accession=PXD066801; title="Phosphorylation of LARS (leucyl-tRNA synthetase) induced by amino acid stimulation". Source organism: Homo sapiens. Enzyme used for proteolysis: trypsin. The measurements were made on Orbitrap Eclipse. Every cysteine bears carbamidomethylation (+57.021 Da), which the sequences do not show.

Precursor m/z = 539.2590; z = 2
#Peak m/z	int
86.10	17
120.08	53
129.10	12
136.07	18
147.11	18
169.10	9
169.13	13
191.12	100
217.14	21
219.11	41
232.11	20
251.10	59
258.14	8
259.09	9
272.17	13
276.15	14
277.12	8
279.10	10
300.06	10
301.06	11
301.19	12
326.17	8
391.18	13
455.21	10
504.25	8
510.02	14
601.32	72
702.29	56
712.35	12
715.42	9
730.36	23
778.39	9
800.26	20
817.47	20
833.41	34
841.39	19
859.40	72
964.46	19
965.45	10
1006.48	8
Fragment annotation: 86.10 (imm. L/I), 120.08 (imm. F), 129.10 (y1-H2O), 147.11 (y1), 191.12 (a2), 219.11 (b2), 258.14 (y2-H2O), 259.09 (int EE), 276.15 (y2), 277.12 (int FE), 326.17 (int PID), 391.18 (y3), 455.21 (int EPID), 601.32 (y5), 712.35 (y6-H2O), 730.36 (y6), 841.39 (y7-H2O), 859.40 (y7), 1006.48 (y8)
What it could be:
#1 AFEEPIDEK (99%)
Mods: none | Chemical formula: C48H72N10O18 | Theoretical neutral mass: 1076.5026 Da | From protein: 17S U2 SnRNP complex component HTATSF1 (HTATSF1, O43719) | Residues: 421-429 | Organism: Homo sapiens | Precursor neutral mass: 1076.503 Da | Peptide ends: one end was not made by the enzyme | Residues the ladder does not order: P5-I6